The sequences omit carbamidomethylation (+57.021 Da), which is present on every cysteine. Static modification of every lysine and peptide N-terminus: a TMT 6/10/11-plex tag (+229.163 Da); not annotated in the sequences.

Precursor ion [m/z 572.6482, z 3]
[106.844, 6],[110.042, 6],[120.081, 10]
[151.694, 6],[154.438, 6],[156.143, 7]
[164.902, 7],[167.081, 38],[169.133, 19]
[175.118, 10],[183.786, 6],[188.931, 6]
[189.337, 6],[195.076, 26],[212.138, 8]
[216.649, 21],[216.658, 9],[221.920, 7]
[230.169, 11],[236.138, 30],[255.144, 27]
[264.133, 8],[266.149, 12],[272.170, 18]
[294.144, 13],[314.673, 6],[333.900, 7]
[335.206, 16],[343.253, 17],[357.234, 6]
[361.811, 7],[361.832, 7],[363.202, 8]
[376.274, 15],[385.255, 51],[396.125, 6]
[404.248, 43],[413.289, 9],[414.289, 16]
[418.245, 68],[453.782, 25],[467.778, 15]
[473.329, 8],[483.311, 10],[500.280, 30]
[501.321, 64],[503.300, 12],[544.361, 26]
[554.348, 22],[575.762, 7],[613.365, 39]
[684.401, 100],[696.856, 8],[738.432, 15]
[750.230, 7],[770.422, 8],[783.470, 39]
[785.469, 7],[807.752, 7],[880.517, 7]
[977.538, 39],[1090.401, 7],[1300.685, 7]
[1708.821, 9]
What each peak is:
175.118: y1
230.169: cleaved tag
255.144: y2-NH3
272.170: y2
343.253: b1
385.255: y3
414.289: b2
473.329: a3
483.311: b3-H2O
500.280: y4
501.321: b3
554.348: b4-H2O
613.365: y5
684.401: y6
738.432: b6-H3PO4
783.470: y7
880.517: y8
Assignment: LASAPS[+79.9663]PVALDLPR
Match probability: 0.98
Calculated monoisotopic mass: 1714.9222 Da | Share of listed intensity explained: 43% | Bond coverage: 11 of 13 | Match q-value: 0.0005 | Precursor neutral mass: 1714.923 Da

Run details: Source organism: Danio rerio. Conditions of this sample: material: liver; extract: IMAC phosphopeptide enrichment; tmt mix: wild type and elovl6 knockout livers. Cleaved with trypsin. Mass spectrometer Q Exactive Plus, fragmentation HCD.